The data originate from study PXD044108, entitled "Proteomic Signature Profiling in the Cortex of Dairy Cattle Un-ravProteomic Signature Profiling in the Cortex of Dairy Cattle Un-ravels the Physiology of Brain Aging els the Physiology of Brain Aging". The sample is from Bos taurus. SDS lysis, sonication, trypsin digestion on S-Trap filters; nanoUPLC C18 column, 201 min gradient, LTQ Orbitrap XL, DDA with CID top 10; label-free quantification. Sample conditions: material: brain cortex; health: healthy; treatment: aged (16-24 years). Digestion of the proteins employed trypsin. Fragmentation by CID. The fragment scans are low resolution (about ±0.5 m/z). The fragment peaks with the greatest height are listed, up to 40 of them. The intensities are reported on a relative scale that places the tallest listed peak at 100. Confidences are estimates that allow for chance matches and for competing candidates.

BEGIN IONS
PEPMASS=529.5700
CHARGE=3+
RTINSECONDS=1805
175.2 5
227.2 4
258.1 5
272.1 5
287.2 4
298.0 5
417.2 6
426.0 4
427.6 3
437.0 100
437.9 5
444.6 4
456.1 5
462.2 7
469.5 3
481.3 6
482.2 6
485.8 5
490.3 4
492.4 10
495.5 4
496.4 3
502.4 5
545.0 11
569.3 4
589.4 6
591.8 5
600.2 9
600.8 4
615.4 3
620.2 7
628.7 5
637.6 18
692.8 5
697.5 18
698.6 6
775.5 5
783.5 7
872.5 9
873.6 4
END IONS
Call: QGQGQSEPGEYHNR - 99%
Modifications: none | Precursor mass error: +0.8 ppm | Bonds covered: 6 of 13 | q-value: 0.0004 | Observed mass: 1585.688 Da | Residues whose order the peaks leave open: Q1-Q3, G4-Q5, S6-E7, G9-E10, Y11-N13
Annotation: {"437.0": "y7^2", "697.5": "b7-18", "637.6": "y11^2", "545.0": "y9^2", "492.4": "y8-18^2", "872.5": "y7", "600.2": "y10-18^2 or y10-17^2", "589.4": "y4", "698.6": "b7-18 isotope", "775.5": "y6", "175.2": "y1", "569.3": "b6-17", "873.6": "y7 isotope"}